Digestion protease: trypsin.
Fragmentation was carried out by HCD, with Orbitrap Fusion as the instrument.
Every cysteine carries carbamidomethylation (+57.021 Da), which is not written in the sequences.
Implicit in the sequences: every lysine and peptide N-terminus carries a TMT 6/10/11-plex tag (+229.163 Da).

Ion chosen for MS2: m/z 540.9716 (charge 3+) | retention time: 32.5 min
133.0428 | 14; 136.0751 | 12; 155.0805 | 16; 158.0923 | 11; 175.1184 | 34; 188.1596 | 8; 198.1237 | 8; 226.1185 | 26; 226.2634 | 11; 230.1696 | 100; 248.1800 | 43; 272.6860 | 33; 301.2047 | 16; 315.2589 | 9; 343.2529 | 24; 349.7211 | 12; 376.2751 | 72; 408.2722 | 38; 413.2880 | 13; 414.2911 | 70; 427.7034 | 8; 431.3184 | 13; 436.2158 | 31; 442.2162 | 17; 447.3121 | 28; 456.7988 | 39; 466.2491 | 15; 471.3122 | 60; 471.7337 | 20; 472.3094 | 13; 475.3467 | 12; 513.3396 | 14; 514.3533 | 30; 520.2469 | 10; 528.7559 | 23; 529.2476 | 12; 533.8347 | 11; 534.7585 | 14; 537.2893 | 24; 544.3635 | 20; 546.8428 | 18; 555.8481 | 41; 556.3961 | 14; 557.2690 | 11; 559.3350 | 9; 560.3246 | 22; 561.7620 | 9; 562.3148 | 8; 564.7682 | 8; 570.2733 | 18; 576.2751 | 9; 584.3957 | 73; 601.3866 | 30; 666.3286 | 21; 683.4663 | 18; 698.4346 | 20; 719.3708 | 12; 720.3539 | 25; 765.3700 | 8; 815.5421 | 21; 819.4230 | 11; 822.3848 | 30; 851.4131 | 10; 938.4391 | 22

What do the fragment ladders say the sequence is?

Since the precursor at m/z 540.9716 has charge 3+, its neutral mass is 1619.893 Da.

The y series goes from the C-terminus, and its starting value is water plus a proton (19.018):
y1 175.1184: +156.1006 = R
y ion 466.2491: +291.1307 = a gap that may be Q + Y (this step gives no order)
y ion 537.2893: +71.0402 = A
y ion 666.3286: +129.0393 = E
y ion 851.4131: +185.0845 = a gap that may be A + N, or G + Q (this step gives no order)
y ion 938.4391: +87.0260 = S
From: last y ion; to: whole peptide (MH+); difference: 682.46 = residues left unassigned

b ions read from the N-terminal end; the starting point is a proton (1.007):
b1 301.2047: +300.1974 = A with the terminal +229.16
b2 414.2911: +113.0864 = L/I
b3 471.3122: +57.0211 = G
b4 584.3957: +113.0835 = L/I
b5 683.4663: +99.0706 = V

These steps get as far as ALGLVS[gap 185.0845]EA[gap 291.1307]R, leaving the gaps open. Leu and Ile weigh the same, so both are written L.

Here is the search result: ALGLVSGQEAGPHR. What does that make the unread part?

GQ accounts for the 185.0845 gap (calc. 185.080).
GPH accounts for the 291.1307 gap (calc. 291.133).
The peptide's calculated mass is 1619.895 Da.

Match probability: 0.99
Peak assignments: 158.0923 -> y1-17; 175.1184 -> y1; 226.1185 -> internal AGP; 230.1696 -> tag ion; 301.2047 -> b1; 414.2911 -> b2; 466.2491 -> y4; 471.3122 -> b3; 537.2893 -> y5; 584.3957 -> b4; 666.3286 -> y6; 683.4663 -> b5; 851.4131 -> y8; 938.4391 -> y9